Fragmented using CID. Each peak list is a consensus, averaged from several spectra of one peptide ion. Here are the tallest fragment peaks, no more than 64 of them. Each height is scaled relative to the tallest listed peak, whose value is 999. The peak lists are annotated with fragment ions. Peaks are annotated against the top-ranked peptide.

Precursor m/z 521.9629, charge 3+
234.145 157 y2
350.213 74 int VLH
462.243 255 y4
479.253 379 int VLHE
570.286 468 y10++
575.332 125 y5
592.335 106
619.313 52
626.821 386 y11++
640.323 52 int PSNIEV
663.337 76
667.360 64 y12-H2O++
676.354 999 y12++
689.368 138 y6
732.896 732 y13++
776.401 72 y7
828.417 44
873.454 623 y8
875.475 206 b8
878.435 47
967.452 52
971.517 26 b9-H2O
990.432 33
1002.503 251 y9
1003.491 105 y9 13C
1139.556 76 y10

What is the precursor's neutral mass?
1562.867 Da, from (m/z − 1.00728) × 3.

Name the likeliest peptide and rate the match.
VLVLHEPSNIEVSK (almost certain)

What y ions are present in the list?
y2, y4, y5, y6, y7, y8, y9, y10, y11, y12 and y13.